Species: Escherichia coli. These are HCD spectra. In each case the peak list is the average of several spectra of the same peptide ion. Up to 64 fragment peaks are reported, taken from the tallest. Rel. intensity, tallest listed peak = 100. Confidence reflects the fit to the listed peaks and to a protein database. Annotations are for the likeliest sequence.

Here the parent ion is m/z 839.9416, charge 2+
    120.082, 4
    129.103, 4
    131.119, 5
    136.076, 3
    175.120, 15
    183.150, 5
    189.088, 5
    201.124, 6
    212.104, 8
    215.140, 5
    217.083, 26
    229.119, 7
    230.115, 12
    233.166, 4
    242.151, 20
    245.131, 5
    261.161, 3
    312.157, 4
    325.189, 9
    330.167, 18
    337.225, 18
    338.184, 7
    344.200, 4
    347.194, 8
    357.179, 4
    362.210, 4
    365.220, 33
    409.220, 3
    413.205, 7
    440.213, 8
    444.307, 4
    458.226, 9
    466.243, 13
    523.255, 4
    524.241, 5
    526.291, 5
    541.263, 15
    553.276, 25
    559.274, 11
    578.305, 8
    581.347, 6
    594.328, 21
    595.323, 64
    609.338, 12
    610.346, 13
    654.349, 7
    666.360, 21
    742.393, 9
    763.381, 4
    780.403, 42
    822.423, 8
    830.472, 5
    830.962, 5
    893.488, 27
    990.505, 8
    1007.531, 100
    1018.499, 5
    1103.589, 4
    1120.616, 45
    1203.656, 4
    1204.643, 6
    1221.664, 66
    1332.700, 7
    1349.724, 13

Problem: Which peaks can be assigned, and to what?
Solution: 1007.531: y9; 1221.664: y11; 1120.616: y10; 780.403: y7; 893.488: y8; 217.083: b2; 553.276: y5; 666.360: y6; 242.151: int LQ; 330.167: b3; 541.263: b5-H2O; 175.120: y1; 1349.724: y12; 466.243: y4; 230.115: int QT; 559.274: b5; 458.226: b4; 212.104: int QT-H2O; 990.505: y9-NH3; 440.213: b4-H2O; 229.119: int DL; 654.349: b6-H2O; 338.184: y2; 1332.700: y12-NH3; 201.124: int LS; 1204.643: y11-NH3; 189.088: a2; 215.140: int TI; 312.157: b3-H2O; 763.381: y7-NH3; 1203.656: y11-H2O; 1103.589: y10-NH3; 357.179: int DLQ; 136.076: imm Y; 409.220: y3

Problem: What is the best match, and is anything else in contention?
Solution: TDLQTINLNLSGAYR, 0.99

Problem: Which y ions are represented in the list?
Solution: y1, y2, y3, y4, y5, y6, y7, y8, y9, y10, y11 and y12.

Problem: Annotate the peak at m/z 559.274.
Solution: m/z 559.274, ion b5, the first 5 residues (TDLQT), charge 1+.

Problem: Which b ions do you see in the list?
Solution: b2, b3, b4 and b5.